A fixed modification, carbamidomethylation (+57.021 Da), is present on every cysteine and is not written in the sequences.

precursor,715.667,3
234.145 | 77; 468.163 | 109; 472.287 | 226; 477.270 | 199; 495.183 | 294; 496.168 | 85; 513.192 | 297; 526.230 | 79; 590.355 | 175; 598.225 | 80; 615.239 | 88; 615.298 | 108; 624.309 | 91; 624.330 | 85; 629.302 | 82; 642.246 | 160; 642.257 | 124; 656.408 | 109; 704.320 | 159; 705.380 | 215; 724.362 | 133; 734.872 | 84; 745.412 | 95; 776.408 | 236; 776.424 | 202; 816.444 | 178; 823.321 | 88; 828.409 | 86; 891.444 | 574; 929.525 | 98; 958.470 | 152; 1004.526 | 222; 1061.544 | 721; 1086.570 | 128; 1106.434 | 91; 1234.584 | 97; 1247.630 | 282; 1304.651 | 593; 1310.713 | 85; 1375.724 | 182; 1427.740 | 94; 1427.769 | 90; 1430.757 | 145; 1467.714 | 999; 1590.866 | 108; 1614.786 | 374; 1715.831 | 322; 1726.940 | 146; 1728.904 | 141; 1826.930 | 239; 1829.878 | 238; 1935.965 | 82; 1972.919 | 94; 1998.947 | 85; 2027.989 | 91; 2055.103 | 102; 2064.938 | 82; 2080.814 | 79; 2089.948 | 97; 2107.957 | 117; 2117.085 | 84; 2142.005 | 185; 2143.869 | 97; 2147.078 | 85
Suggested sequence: EGENTFYGWGIDADLKDSK - 0.99
Mods: none; Elemental formula: C95H137N23O34; Calculated monoisotopic mass: 2143.9698 Da; Share of listed intensity explained: 48%; Bond coverage: 13 of 18; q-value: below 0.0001; Neutral mass: 2143.979 Da
Ions assigned:
y2	234.145
y4	477.270
b5-H2O	513.192
int NTFY	526.230
y5	590.355
y6	705.380
b7-H2O	823.321
y8	891.444
y9	1004.526
y10	1061.544
y11	1247.630
y12	1304.651
y13	1467.714
y14	1614.786
y15	1715.831
y16	1829.878

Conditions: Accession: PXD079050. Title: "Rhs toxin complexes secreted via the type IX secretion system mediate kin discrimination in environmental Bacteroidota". Sample from Chryseobacterium nematophagum. Digestion protease: trypsin. Instrument used: timsTOF HT.